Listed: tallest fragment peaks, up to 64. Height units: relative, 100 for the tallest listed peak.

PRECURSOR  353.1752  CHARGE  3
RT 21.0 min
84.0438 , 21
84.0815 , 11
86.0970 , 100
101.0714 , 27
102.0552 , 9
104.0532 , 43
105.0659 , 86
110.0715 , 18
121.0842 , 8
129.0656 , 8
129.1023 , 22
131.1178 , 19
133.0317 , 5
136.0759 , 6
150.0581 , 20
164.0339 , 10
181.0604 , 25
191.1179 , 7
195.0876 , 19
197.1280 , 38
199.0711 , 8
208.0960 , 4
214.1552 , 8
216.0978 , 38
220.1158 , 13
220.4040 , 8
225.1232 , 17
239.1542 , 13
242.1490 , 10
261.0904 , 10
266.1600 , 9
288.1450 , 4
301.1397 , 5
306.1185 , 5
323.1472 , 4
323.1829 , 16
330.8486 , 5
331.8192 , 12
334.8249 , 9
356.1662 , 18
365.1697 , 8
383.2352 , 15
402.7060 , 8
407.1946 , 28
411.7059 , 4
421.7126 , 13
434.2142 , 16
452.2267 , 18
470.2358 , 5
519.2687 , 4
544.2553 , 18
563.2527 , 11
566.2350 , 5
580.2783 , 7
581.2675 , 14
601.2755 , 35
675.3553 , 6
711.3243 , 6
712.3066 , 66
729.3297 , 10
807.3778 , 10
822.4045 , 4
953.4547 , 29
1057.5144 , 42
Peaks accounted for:
150.06: y1 +M
407.19: y3 +KE
544.26: y4 +H
601.28: y5 +G
301.14: y5(2+)
729.33: y6 +Q
365.17: y6(2+)
421.71: y7(2+) +I
216.10: b2 +SQ
261.09: y2-H2O
711.32: y6-H2O
712.31: y6-NH3
356.17: y6-H2O(2+)
953.45: y8-NH3
199.07: b2-NH3
1057.51: parent
195.09: GH internal
214.16: QI-CO internal
242.15: QI internal
266.16: HK internal
323.15: QGH internal
323.18: GHK internal
452.23: GHKE internal
84.04: imm E-H2O
84.08: imm K-NH3
86.10: imm L/I
101.07: imm Q
102.06: imm E
104.05: imm M
110.07: imm H
Candidate: SQIQGHKEM (prob. 0.99)
Modifications: none
Theoretical neutral mass: 1056.5022 Da
Error: +1.5 ppm
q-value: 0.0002
Protein match: Sorting nexin-8 (SNX8, Q9Y5X2)
Protein positions: 421-429
Taxon: Homo sapiens
Precursor neutral mass: 1056.504 Da

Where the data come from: The analysed material came from Homo sapiens. Tissue or cell lysis in CHAPS buffer, MHC I immunoprecipitation with W6/32 antibody beads, acid elution, C18 stage-tip peptide isolation; nanoLC-MS/MS on Orbitrap (Q Exactive HF / HF-X), positive mode, data-dependent acquisition. Sample details: extract: MHC class I immunoprecipitated peptides. Take into account that no protease digestion was applied to these peptides.